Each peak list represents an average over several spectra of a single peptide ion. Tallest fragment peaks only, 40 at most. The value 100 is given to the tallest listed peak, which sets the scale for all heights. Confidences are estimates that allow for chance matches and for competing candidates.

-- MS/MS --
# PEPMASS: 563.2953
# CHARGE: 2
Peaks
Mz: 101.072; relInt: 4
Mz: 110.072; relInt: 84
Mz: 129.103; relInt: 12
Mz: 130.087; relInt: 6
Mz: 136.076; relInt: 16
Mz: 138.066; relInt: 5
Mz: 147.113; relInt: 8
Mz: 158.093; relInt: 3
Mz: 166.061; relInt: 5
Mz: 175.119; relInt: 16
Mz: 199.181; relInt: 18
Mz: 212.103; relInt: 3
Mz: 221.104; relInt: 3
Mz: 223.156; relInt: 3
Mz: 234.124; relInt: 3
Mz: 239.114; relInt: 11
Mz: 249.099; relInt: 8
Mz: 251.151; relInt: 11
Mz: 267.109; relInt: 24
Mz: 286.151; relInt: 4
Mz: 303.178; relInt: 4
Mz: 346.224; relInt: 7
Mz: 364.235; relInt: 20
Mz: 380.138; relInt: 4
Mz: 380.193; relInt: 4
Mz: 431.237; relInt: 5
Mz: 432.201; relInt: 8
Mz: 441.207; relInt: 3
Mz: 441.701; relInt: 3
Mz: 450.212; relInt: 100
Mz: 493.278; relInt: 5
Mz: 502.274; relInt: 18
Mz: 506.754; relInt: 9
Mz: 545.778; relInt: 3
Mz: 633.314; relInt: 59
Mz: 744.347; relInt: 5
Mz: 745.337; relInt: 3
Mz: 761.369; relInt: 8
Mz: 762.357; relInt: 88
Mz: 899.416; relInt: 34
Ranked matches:
1. LLHEMAQQR (prob. 99%)
Chemical formula: C47H80N16O14S; Theoretical neutral mass: 1124.5761 Da; Backbone bonds with an ion: 8 of 8; Stretches of unproven order: none
Labelled peaks: 175.119 y1; 303.178 y2; 431.237 y3; 502.274 y4; 633.314 y5; 762.357 y6; 899.416 y7; 450.212 y7++; 506.754 y8++; 364.235 b3; 493.278 b4; 158.093 y1-NH3; 286.151 y2-NH3; 744.347 y6-H2O; 745.337 y6-NH3; 441.207 y7-H2O++; 441.701 y7-NH3++; 346.224 b3-H2O; 199.181 a2; 223.156 int. LH-CO; 239.114 int. HE-CO; 249.099 int. HE-H2O; 251.151 int. LH; 267.109 int. HE; 380.193 int. LHE; 101.072 imm Q; 110.072 imm H

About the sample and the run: Species of origin: Escherichia coli. Fragmentation was done with HCD.